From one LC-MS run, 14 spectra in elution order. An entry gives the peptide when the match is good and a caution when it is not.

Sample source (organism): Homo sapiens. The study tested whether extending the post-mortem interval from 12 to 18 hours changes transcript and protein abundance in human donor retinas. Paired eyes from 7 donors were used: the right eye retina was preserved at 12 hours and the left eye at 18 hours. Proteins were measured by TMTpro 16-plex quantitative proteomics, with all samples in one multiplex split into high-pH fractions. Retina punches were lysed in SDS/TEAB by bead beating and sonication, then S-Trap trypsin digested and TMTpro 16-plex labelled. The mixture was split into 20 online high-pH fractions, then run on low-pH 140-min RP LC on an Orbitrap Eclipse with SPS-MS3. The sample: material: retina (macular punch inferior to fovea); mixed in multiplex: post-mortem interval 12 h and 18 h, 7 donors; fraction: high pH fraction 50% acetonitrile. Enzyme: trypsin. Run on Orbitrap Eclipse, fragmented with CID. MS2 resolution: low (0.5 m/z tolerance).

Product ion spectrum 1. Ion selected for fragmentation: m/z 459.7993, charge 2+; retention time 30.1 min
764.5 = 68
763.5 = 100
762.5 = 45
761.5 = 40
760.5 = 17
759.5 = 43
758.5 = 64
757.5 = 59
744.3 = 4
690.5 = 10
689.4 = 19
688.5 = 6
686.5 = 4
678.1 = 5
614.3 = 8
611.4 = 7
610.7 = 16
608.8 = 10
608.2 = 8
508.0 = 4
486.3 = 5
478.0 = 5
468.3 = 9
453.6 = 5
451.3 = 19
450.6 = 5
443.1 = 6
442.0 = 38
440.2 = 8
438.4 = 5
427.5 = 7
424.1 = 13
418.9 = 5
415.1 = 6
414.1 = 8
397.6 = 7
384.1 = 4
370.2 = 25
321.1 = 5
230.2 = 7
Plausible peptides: not identified

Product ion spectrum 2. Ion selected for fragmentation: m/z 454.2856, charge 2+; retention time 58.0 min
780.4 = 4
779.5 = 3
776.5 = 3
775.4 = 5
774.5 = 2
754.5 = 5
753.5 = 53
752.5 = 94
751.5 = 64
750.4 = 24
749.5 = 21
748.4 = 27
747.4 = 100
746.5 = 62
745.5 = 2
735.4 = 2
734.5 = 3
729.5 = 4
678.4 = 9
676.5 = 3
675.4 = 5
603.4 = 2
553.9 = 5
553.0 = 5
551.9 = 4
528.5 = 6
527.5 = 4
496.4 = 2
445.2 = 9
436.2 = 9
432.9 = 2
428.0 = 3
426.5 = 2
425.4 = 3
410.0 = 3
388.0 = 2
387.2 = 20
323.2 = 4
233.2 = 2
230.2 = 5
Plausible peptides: no reliable match

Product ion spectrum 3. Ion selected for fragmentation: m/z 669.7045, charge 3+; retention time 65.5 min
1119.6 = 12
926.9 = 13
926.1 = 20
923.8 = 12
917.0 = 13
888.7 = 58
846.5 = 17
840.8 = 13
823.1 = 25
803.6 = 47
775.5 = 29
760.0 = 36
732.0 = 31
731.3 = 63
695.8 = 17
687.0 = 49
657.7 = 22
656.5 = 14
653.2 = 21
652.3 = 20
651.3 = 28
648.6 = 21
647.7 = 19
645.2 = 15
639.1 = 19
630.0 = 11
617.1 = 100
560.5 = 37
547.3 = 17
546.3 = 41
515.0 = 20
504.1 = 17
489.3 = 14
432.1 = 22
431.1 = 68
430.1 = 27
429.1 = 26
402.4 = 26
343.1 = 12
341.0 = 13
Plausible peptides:
  (tmtpro)-SVAGQVC(cam)LITGAGSGLGR (0.90)
Elemental formula: C78[13C]7H148N24[15N]2O27S
Theoretical neutral mass: 2006.0903 Da
Stretches of unproven order: S1-V6, C7-L8, T10-G11, G15-G17
Assigned peaks: 402.4 -> y4, 489.3 -> y5, 546.3 -> y6, 547.3 -> y6 isotope, 560.5 -> b8++, 617.1 -> b9++, 687.0 -> b11-H2O++, 695.8 -> b11++, 731.3 -> b12++, 760.0 -> b13++, 775.5 -> y9, 803.6 -> b14++, 823.1 -> b15-H2O++, 846.5 -> b6, 888.7 -> b16++ or y10, 917.0 -> b17++, 1119.6 -> b8

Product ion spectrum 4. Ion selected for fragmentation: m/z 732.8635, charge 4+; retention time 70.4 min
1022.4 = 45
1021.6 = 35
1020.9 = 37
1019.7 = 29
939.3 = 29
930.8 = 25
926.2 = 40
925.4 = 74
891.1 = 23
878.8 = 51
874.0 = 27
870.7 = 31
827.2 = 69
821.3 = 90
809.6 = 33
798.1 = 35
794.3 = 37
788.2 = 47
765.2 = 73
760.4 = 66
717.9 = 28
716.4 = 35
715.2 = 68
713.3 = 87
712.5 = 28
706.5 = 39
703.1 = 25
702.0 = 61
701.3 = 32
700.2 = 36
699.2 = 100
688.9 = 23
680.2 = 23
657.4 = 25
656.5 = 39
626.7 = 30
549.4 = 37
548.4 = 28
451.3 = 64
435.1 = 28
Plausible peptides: unassigned

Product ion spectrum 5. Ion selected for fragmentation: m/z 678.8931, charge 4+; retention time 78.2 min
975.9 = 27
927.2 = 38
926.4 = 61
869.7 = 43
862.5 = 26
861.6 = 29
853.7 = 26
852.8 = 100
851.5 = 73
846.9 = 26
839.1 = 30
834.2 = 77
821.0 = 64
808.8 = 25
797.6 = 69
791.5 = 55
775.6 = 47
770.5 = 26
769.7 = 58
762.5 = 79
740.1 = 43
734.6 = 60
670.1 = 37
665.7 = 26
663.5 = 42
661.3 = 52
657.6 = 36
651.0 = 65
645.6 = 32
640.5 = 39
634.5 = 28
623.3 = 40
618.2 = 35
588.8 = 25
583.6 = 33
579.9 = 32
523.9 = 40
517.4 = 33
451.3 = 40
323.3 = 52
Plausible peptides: unidentified

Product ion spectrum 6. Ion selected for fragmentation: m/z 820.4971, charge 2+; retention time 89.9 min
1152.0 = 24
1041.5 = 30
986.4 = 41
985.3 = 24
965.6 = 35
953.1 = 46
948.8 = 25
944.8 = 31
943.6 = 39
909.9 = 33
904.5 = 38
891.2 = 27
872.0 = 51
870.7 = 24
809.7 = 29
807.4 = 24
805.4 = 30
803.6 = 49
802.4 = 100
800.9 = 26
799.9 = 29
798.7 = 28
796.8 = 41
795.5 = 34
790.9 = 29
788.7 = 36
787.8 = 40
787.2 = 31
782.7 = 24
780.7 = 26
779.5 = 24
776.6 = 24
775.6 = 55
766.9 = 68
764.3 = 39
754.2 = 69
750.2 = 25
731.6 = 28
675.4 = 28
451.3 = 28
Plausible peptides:
  (tmtpro)-WAILNVMGK(tmtpro) (0.90)
Elemental formula: C64[13C]14H128N14[15N]4O17S
Theoretical neutral mass: 1638.9777 Da
Stretches of unproven order: W1-I3, L4-G8
Assigned peaks: 451.3 -> y1, 675.4 -> b3, 965.6 -> y6

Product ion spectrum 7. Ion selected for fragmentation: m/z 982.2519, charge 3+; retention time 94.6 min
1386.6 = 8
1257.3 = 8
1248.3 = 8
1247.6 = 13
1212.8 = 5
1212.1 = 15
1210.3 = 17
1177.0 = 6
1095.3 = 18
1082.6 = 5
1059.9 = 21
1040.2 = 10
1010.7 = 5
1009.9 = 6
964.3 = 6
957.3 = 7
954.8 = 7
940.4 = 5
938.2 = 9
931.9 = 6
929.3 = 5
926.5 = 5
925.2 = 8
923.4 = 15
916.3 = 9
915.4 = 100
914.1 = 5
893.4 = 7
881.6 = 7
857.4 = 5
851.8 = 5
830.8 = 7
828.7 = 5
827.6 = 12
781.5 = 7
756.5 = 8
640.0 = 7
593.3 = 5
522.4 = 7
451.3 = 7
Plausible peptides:
  (tmtpro)-K(tmtpro)GFSYLVTGVTTVGVAYAAK(tmtpro) (0.99)
Elemental formula: C119[13C]21H225N25[15N]6O36
Theoretical neutral mass: 2943.7255 Da
Stretches of unproven order: K1-G9, V10-T11, V13-G14
Assigned peaks: 451.3 -> y1, 522.4 -> y2, 593.3 -> y3, 756.5 -> y4, 781.5 -> b9++, 827.6 -> y5, 828.7 -> y5 isotope, 881.6 -> b11++, 926.5 -> y6, 1059.9 -> b15++, 1082.6 -> y8, 1095.3 -> b16++, 1177.0 -> b17++, 1212.1 -> b18++, 1247.6 -> b19++

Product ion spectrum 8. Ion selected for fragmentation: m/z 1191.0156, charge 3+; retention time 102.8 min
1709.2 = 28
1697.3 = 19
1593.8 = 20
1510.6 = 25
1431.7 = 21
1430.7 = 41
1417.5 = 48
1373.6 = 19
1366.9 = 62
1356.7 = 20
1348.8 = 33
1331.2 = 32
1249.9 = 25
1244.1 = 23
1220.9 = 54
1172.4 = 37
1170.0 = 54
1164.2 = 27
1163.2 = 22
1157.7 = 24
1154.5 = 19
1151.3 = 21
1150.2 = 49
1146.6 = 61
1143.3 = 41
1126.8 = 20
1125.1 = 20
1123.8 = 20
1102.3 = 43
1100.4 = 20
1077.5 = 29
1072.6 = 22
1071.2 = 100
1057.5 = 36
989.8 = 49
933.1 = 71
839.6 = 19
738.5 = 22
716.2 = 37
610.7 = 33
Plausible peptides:
  (tmtpro)-GLSLLK(tmtpro)PLGTYILYGSSNM(ox)VTGETK(tmtpro) (0.90)
Elemental formula: C143[13C]21H271N31[15N]6O47S
Theoretical neutral mass: 3570.0200 Da
Stretches of unproven order: G1-K6, P7-I12, S17-N18, M19-V20, G22-E23, T24-K25
Assigned peaks: 716.2 -> b8++ or y11++, 738.5 -> y4, 839.6 -> y5, 933.1 -> b12++, 989.8 -> b13++, 1071.2 -> y17++ or b14++, 1143.3 -> b16++, 1220.9 -> b6, 1244.1 -> b18++, 1356.7 -> y10-NH3, 1366.9 -> b20++, 1373.6 -> y10, 1417.5 -> b21++, 1430.7 -> y11, 1431.7 -> y11 isotope, 1510.6 -> b23++, 1593.8 -> y12

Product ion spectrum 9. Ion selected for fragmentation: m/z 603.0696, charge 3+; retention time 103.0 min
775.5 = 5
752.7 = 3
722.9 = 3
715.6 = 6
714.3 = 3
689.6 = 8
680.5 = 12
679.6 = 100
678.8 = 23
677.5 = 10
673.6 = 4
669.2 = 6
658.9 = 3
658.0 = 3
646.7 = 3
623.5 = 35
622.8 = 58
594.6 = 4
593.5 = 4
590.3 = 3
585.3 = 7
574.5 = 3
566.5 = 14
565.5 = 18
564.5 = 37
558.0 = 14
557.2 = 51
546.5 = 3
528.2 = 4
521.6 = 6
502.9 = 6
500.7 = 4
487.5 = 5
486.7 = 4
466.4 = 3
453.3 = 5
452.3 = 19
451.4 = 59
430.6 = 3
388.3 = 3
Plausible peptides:
  (tmtpro)-ITVLQLSALLK(tmtpro) (0.45)
Assigned peaks: 451.4 -> y1, 452.3 -> y1 isotope, 557.2 -> b8-H2O++, 564.5 -> y2, 565.5 -> y2 isotope, 622.8 -> b9++, 677.5 -> y3, 678.8 -> b10++

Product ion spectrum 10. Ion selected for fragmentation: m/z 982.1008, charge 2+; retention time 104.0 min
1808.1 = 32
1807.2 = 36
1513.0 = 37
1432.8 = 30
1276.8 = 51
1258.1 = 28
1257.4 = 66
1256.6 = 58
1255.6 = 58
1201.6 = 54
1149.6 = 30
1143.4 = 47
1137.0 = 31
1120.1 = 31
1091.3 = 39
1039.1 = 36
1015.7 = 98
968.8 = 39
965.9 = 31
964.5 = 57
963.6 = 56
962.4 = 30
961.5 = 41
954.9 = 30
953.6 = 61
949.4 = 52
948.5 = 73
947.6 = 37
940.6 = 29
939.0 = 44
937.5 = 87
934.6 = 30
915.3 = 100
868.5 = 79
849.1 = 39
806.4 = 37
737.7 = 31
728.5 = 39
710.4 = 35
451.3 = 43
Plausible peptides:
  (tmtpro)-FYLGYPALGLLK(tmtpro) (0.90)
Elemental formula: C85[13C]14H153N15[15N]4O21
Theoretical neutral mass: 1962.1840 Da
Stretches of unproven order: F1-L3, G4-Y5, P6-L11
Assigned peaks: 451.3 -> y1, 710.4 -> b3-H2O, 728.5 -> b3, 948.5 -> b5, 949.4 -> b5 isotope, 1015.7 -> y7, 1513.0 -> b11

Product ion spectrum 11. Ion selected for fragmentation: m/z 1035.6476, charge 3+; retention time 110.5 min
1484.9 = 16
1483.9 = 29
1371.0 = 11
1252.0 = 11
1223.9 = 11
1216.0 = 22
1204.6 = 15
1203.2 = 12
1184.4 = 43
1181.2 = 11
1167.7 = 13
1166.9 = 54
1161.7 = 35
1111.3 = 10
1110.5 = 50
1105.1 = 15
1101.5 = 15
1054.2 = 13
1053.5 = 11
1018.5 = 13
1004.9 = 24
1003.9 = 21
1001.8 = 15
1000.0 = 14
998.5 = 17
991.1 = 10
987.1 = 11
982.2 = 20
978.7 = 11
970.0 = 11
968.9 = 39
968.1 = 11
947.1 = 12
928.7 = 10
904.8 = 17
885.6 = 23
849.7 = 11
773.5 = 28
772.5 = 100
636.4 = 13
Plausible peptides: no reliable match

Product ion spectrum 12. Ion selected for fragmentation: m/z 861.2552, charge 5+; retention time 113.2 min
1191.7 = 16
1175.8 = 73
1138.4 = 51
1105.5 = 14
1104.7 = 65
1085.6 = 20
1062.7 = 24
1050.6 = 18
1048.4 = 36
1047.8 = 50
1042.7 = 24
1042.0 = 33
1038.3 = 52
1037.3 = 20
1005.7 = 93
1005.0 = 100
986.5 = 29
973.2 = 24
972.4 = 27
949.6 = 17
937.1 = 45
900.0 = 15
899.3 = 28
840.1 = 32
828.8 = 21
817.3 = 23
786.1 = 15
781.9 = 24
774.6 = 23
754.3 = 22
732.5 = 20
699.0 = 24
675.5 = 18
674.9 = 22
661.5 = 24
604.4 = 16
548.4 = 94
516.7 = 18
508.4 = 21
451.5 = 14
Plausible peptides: not identified

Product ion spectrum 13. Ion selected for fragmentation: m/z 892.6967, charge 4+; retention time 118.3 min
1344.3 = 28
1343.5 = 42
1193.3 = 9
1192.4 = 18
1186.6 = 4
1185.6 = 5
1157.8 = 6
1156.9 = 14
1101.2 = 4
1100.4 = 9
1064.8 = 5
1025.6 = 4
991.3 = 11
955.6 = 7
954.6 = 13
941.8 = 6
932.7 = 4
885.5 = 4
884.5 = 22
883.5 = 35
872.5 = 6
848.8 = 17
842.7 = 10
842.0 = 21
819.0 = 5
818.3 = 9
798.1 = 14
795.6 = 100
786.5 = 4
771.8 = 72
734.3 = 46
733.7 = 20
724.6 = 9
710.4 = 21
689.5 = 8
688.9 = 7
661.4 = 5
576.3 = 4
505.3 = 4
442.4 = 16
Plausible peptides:
  (tmtpro)-FGENHAIM(ox)GVAFTWVM(ox)ALAC(cam)AAPPLAGWSR (0.98)
Elemental formula: C156[13C]7H244N40[15N]2O42S3
Theoretical neutral mass: 3566.7586 Da
Stretches of unproven order: F1-V10, G27-R30
Assigned peaks: 442.4 -> y8++, 505.3 -> y4, 576.3 -> y5, 688.9 -> b10++, 689.5 -> y6, 724.6 -> b11++, 734.3 -> b4-H2O, 786.5 -> y7, 798.1 -> b12++, 848.8 -> b13++, 872.5 -> b5-NH3, 883.5 -> y8, 884.5 -> y8 isotope, 941.8 -> b14++, 954.6 -> y9, 955.6 -> y9 isotope, 991.3 -> b15++, 1025.6 -> y10, 1064.8 -> b16++, 1100.4 -> b17++, 1156.9 -> b18++, 1185.6 -> y11, 1186.6 -> y11 isotope, 1192.4 -> b19++, 1343.5 -> b22++

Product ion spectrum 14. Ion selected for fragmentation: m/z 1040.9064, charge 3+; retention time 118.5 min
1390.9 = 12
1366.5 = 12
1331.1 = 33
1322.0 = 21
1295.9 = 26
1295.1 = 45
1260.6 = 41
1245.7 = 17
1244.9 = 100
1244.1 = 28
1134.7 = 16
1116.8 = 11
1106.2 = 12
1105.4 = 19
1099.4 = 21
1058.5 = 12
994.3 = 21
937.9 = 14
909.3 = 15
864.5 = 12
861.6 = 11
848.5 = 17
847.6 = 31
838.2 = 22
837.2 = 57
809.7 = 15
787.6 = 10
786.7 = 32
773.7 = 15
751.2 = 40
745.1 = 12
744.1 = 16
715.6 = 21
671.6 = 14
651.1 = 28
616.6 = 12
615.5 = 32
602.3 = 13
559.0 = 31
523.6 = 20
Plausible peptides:
  (tmtpro)-AGSVPSLAAGLLFGSLAGLGAYQLSQDPR (0.60)
Assigned peaks: 602.3 -> y5, 671.6 -> b12++, 715.6 -> y6, 773.7 -> b14++, 864.5 -> b16-H2O++, 909.3 -> b17++, 994.3 -> b19++, 1134.7 -> y10, 1260.6 -> b24++, 1295.1 -> b25-H2O++